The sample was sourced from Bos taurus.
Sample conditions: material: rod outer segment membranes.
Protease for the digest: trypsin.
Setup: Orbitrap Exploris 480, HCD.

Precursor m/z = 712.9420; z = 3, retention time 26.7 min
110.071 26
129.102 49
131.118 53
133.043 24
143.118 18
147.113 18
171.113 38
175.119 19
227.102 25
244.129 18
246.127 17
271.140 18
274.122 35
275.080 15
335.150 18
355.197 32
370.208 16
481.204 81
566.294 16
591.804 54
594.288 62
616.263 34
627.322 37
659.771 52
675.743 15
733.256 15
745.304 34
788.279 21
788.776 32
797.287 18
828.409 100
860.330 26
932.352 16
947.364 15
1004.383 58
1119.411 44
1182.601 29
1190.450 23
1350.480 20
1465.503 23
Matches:
1. LC(+57.02)NGVQDC(+57.02)ADGSDEGSHC(+57.02)R	secure
Mods: carbamidomethylation on C2, carbamidomethylation on C8 and carbamidomethylation on C18
Molecular formula: C79H125N29O35S3
Theoretical neutral mass: 2135.8055 Da
Precursor error: -0.6 ppm
Share of listed intensity explained: 45%
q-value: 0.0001
Source protein: Prolow-density lipoprotein receptor-related protein 1 (LRP1, E1BGJ0)
Protein positions: 91-109
Residues the ladder does not order: L1-C2, N3-V5, G15-H17
Fragment assignments: immonium H = 110.071 | immonium C(cam) = 133.043 | y1 = 175.119 | a2 = 246.127 | int(NGV) = 271.140 | b2 = 274.122 | int(C(+57.02)N) = 275.080 | y2 = 335.150 | y5 = 616.263 | y12²⁺ = 675.743 | y13²⁺ = 733.256 | y6 = 745.304 | y14-H2O²⁺ = 788.279 | y14-NH3²⁺ = 788.776 | y14²⁺ = 797.287 | y7 = 860.330 | y17²⁺ = 932.352 | b8 = 947.364 | y9 = 1004.383 | y10 = 1119.411 | b11 = 1190.450 | y12 = 1350.480 | y13 = 1465.503